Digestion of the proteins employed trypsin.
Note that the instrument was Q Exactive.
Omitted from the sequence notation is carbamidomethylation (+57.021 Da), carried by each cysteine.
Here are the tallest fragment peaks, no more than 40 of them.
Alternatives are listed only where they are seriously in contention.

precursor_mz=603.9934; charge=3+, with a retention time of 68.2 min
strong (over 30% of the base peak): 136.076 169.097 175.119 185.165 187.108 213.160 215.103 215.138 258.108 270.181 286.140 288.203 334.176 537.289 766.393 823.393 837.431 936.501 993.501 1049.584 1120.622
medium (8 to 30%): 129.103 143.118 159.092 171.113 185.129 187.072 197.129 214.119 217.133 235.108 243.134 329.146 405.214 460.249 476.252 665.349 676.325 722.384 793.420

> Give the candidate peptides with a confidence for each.
VDAAAYVALVATQPQHR - confident

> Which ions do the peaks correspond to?
y1 at 175.119, y4 at 537.289, y5 at 665.349, y6 at 766.393, y7 at 837.431, y8 at 936.501, y9 at 1049.584, y10 at 1120.622, b2 at 215.103, b3 at 286.140, a2 at 187.108, internal VA-CO at 143.118, internal VA at 171.113, internal AL at 185.129, internal LV-CO at 185.165, internal DA at 187.072, internal LV at 213.160, internal AAA at 214.119, internal AY at 235.108, internal DAA at 258.108, internal DAAA at 329.146, internal AYV at 334.176, internal AAYV at 405.214, Y immonium at 136.076